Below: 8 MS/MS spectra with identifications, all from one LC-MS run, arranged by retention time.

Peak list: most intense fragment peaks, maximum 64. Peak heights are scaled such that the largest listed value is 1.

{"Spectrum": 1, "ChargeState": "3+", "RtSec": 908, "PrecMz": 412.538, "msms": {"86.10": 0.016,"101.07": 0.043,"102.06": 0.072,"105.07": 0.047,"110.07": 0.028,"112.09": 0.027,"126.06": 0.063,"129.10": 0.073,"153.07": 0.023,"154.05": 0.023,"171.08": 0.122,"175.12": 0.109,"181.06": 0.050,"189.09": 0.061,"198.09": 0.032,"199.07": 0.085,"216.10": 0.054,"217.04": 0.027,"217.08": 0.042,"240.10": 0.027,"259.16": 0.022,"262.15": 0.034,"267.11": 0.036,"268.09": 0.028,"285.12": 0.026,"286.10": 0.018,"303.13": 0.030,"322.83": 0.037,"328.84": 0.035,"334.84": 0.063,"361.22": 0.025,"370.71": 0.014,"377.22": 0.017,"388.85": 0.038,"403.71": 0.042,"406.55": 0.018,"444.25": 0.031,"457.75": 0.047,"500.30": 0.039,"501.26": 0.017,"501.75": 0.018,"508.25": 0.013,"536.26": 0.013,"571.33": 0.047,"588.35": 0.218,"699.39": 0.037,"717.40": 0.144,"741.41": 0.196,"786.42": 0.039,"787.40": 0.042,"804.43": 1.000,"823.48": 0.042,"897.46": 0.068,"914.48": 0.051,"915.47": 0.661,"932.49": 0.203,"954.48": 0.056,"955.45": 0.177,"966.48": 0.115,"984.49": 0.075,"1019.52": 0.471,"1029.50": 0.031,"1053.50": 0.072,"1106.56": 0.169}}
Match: ESSQSEASVRR (prob. 0.99)
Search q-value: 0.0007 | Neutral mass: 1234.592 Da
Labelled peaks: y1 at 175.12; y4(2+) at 259.16; y5 at 588.35; y6 at 717.40; y7 at 804.43; y8 at 932.49; y9 at 1019.52; y10 at 1106.56; b2 at 217.08; y4-NH3 at 500.30; y5-NH3 at 571.33; y6-H2O at 699.39; y7-H2O at 786.42; y7-NH3 at 787.40; y8-H2O at 914.48; y8-NH3 at 915.47; y8-H2O(2+) at 457.75; y9-H2O(2+) at 501.26; y9-NH3(2+) at 501.75; b2-H2O at 199.07; b3-H2O at 286.10; a1 at 102.06; a2 at 189.09; internal SQ-H2O at 198.09; internal SQ at 216.10; internal SSQ-H2O at 285.12; internal SSQ at 303.13; imm Q at 101.07; imm R-NH3 at 112.09

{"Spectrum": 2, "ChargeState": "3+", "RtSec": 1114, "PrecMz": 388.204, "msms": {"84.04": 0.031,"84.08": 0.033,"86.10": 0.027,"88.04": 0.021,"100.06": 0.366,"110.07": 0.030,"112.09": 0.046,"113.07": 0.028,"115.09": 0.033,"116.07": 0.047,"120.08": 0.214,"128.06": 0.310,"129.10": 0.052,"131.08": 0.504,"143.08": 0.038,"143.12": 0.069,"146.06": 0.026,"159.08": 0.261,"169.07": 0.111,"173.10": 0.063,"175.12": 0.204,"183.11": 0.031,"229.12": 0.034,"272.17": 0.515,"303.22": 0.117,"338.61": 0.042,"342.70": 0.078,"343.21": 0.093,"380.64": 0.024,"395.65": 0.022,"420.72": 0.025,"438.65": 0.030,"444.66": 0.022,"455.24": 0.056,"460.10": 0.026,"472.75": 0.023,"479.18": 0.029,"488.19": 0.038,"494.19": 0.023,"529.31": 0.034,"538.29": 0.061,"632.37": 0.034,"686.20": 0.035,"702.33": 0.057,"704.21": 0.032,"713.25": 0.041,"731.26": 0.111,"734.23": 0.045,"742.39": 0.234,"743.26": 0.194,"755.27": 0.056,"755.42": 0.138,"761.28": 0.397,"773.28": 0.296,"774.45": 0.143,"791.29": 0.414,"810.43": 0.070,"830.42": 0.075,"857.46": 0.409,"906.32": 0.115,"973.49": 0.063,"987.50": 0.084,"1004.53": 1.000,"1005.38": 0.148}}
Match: SAFGDRPEKR (prob. 0.99)
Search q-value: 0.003 | Neutral mass: 1161.590 Da
Labelled peaks: y1 at 175.12; y2 at 303.22; y4 at 529.31; y5(2+) at 343.21; y7 at 857.46; y8 at 1004.53; y9(2+) at 538.29; b2 at 159.08; y7-NH3(2+) at 420.72; y8-NH3 at 987.50; a2 at 131.08; imm E-H2O at 84.04; imm K-NH3 at 84.08; imm D at 88.04; imm R-NH3 at 112.09; imm F at 120.08

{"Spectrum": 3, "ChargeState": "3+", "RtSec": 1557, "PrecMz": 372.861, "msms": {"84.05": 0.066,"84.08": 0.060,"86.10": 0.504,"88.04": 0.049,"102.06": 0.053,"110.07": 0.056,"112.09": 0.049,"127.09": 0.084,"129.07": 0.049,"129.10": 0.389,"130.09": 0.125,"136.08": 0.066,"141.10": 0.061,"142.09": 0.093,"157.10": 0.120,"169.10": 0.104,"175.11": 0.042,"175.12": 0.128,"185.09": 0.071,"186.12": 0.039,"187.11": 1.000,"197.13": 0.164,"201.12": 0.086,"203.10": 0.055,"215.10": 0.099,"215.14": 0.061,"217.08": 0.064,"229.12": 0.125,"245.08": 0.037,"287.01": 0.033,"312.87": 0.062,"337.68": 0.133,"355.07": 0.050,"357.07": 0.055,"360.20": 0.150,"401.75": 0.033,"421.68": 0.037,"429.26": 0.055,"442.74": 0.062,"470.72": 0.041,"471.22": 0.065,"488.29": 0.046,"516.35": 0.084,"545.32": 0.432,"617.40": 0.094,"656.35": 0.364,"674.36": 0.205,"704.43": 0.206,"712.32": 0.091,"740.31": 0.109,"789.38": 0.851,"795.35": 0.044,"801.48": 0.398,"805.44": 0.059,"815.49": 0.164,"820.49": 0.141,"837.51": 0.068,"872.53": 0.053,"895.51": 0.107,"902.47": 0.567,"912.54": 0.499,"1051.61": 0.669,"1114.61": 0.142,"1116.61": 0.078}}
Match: DVIDEGKANR (prob. 0.99)
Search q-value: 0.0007 | Neutral mass: 1115.561 Da
Labelled peaks: y1 at 175.12; y3 at 360.20; y4 at 488.29; y5 at 545.32; y6 at 674.36; y6(2+) at 337.68; y7 at 789.38; y8 at 902.47; b2 at 215.10; y6-H2O at 656.35; a1 at 88.04; a2 at 187.11; internal GK at 186.12; internal ID-CO at 201.12; internal DE-CO at 217.08; internal ID at 229.12; internal DE at 245.08; imm E-H2O at 84.05; imm K-NH3 at 84.08; imm L/I at 86.10; imm E at 102.06; imm R-NH3 at 112.09

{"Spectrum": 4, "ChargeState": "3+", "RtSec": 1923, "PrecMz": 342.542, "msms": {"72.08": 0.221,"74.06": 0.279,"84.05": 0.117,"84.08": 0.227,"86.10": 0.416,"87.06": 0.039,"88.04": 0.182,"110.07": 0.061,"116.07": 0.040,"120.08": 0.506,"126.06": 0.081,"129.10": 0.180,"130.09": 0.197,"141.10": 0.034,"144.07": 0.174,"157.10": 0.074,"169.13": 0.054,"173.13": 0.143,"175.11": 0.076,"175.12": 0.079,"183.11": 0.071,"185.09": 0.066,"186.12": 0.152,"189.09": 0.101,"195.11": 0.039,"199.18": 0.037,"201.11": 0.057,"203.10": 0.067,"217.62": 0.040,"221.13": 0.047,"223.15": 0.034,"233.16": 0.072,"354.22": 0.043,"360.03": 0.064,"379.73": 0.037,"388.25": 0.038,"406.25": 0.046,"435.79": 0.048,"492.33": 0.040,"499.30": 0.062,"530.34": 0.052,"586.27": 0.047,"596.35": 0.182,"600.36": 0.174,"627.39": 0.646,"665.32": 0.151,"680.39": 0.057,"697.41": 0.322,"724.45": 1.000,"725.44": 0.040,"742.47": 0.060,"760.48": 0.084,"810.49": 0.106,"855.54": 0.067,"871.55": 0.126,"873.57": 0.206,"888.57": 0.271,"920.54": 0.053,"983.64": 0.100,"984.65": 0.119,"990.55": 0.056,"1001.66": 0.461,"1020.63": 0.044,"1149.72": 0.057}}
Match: TTVPPNLRK (prob. 0.99)
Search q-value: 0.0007 | Neutral mass: 1024.604 Da
Labelled peaks: y1(2+) at 74.06; y4 at 530.34; y5 at 627.39; y6 at 724.45; b2 at 203.10; y1-H2O at 129.10; y1-NH3 at 130.09; y6-NH3(2+) at 354.22; b2-H2O at 185.09; a2 at 175.11; imm V at 72.08; imm K-NH3 at 84.08; imm L/I at 86.10; imm N at 87.06

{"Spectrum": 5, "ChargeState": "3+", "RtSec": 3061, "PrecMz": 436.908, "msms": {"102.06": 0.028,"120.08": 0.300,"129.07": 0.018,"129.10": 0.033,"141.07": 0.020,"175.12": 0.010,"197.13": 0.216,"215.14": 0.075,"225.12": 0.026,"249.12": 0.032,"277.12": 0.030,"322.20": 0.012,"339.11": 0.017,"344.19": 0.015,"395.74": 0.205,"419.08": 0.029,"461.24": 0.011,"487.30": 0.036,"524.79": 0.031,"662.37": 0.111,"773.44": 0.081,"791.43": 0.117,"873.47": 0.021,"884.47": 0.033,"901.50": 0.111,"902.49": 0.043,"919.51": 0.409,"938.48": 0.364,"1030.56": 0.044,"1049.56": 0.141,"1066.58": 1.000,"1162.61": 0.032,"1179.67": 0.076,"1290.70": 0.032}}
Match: ELFEFRPRSK (prob. 0.99)
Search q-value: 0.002 | Neutral mass: 1307.702 Da
Labelled peaks: y4 at 487.30; y5(2+) at 322.20; y6(2+) at 395.74; y7 at 919.51; y8 at 1066.58; y9 at 1179.67; b9 at 1162.61; y1-H2O at 129.10; y6-NH3 at 773.44; y7-H2O at 901.50; y7-NH3 at 902.49; y8-NH3 at 1049.56; y8-H2O(2+) at 524.79; b2-H2O at 225.12; a1 at 102.06; a2 at 215.14; internal FE-CO at 249.12; internal FE at 277.12; imm F at 120.08

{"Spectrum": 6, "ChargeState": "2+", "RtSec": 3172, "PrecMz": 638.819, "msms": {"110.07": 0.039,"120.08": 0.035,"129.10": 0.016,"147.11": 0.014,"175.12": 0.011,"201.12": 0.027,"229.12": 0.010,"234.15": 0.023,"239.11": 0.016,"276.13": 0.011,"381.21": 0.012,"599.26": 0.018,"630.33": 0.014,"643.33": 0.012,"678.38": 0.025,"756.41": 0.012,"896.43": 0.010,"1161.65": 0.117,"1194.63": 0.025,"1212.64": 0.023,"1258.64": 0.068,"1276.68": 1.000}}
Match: HTM[+15.9949]NVPSLFSK (prob. 0.90)
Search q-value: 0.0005 | Neutral mass: 1275.623 Da
Labelled peaks: y1 at 147.11; y2 at 234.15; y3 at 381.21; y6 at 678.38; b2 at 239.11; b5 at 599.26; b8 at 896.43; y1-H2O at 129.10; imm H at 110.07; imm F at 120.08

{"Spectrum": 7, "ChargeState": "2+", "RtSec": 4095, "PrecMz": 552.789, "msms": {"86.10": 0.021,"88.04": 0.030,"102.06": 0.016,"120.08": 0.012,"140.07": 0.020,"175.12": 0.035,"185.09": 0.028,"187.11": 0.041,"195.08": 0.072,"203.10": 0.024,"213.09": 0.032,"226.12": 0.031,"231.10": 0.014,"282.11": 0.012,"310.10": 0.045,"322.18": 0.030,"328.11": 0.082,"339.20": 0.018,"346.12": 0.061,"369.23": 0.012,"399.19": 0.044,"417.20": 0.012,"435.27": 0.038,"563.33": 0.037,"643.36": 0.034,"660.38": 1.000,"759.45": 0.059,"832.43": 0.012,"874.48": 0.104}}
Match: ETDVPQLFR (prob. 0.99)
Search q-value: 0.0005 | Neutral mass: 1103.563 Da
Labelled peaks: y1 at 175.12; y2 at 322.18; y3 at 435.27; y4 at 563.33; y5 at 660.38; y6 at 759.45; y7 at 874.48; b2 at 231.10; b3 at 346.12; y5-NH3 at 643.36; b2-H2O at 213.09; b3-H2O at 328.11; a1 at 102.06; a2 at 203.10; internal PQ at 226.12; internal PQL at 339.20; imm L/I at 86.10; imm D at 88.04; imm F at 120.08

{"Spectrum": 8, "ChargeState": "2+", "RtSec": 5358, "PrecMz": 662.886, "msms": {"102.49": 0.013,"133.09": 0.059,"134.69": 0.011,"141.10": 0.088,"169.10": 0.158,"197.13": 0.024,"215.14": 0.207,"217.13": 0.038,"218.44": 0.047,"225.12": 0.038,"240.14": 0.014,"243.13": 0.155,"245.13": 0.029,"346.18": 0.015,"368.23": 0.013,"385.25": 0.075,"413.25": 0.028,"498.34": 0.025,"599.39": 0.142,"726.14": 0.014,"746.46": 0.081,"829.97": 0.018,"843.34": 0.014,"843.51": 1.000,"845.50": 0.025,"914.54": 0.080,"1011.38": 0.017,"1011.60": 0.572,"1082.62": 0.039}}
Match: ELAPAPFTLPLR (prob. 0.99)
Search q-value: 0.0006 | Neutral mass: 1323.757 Da
Labelled peaks: y3 at 385.25; y4 at 498.34; y5 at 599.39; y6 at 746.46; y7 at 843.51; y8 at 914.54; y9 at 1011.60; y10 at 1082.62; b2 at 243.13; y3-NH3 at 368.23; y7-H2O(2+) at 413.25; b2-H2O at 225.12; a2 at 215.14; internal AP-CO at 141.10; internal AP at 169.10; internal PF-CO at 217.13; internal APA at 240.14; internal PF at 245.13

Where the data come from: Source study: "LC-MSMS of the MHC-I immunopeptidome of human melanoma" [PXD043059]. The specimen is from Homo sapiens. Sample conditions: extract: MHC class I immunoprecipitated peptides. Protease digestion: not performed. Data were collected on orbitrap.